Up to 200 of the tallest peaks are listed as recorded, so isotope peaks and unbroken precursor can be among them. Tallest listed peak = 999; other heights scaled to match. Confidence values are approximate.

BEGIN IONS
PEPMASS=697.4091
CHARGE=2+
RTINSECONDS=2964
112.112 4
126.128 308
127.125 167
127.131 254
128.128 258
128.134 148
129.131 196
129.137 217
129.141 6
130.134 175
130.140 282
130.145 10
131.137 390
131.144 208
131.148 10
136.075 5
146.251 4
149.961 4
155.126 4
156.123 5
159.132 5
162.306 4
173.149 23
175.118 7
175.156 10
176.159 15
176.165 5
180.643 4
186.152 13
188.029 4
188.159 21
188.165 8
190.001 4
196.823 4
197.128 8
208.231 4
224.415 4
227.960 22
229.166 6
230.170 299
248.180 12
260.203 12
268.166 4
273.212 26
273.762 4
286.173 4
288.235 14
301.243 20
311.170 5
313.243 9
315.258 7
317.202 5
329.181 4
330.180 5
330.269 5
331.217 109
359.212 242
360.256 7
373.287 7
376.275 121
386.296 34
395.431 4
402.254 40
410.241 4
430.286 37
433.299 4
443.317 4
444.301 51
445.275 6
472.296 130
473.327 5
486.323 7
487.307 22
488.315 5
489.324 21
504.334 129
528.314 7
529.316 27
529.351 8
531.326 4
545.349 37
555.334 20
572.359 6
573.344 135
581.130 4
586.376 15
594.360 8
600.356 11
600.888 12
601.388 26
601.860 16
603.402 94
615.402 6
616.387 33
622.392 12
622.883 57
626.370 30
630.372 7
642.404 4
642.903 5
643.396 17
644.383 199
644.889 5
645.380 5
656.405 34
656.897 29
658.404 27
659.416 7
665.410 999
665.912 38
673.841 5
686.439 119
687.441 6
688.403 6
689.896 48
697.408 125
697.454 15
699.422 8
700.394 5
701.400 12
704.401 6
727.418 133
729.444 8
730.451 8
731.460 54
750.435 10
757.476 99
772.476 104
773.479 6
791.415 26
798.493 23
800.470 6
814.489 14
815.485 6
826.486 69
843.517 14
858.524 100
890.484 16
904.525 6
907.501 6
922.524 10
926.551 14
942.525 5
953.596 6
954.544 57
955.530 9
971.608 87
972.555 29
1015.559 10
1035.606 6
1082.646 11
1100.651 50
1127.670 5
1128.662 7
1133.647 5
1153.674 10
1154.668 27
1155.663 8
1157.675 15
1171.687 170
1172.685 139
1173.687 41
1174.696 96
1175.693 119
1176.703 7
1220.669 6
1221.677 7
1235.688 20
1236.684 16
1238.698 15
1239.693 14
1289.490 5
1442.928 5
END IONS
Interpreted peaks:
mz,ion
376.275,y_1 +K(+229.16)
504.334,y_2 +Q
603.402,y_3 +V
750.435,y_4 +M(+15.99)
922.524,y_6 +TA
1035.606,y_7 +L
359.212,b_1 +(+229.16)-E
472.296,b_2 +L
573.344,b_3 +T
644.383,b_4 +A
791.415,b_5 +M(+15.99)
890.484,b_6 +V
486.323,y_2-H2O
487.307,y_2-NH3
586.376,y_3-NH3
686.439,y_4-CH4SO
757.476,y_5-CH4SO
858.524,y_6-CH4SO
971.608,y_7-CH4SO
555.334,b_3-H2O
626.370,b_4-H2O
727.418,b_5-CH4SO
826.486,b_6-CH4SO
954.544,b_7-CH4SO
331.217,a_1
444.301,a_2
545.349,a_3
616.387,a_4
665.410,precursor-CH4SO++
688.403,precursor-H2O++
697.408,precursor++
268.166,internal LTA-H2O
286.173,internal LTA
230.170,cleaved tag
126.128,tag reporter
127.125,tag reporter
127.131,tag reporter
128.128,tag reporter
128.134,tag reporter
129.131,tag reporter
129.137,tag reporter
129.141,tag reporter
130.134,tag reporter
130.140,tag reporter
130.145,tag reporter
131.137,tag reporter
131.144,tag reporter
131.148,tag reporter
488.315,y_2-NH3 M+1
645.380,b_4 M+1
665.912,precursor-CH4SO++ M+1
687.441,y_4-CH4SO M+1
Candidate sequences: {"(+229.16)-ELTAM(+15.99)VQK(+229.16)": 0.99}
Elemental formula: C55[13C]8H110N12[15N]2O18S
Calculated mass: 1392.8052 Da
Mass error: -1.1 ppm
Intensity explained: 75%
Cleavages seen: 7 of 7
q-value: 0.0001

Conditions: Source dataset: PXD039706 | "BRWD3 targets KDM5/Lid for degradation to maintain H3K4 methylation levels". The analysed material came from Drosophila melanogaster. Conditions of this sample: material: embryos; time: 18-24 h after egg laying; extract: anti-HA immunoprecipitation; mixed conditions: BRWD3-HA IP and Oregon-R control IP, 3 replicates each. Protein cleavage by trypsin. Peptides were fragmented with HCD and the spectra were recorded on Orbitrap Fusion.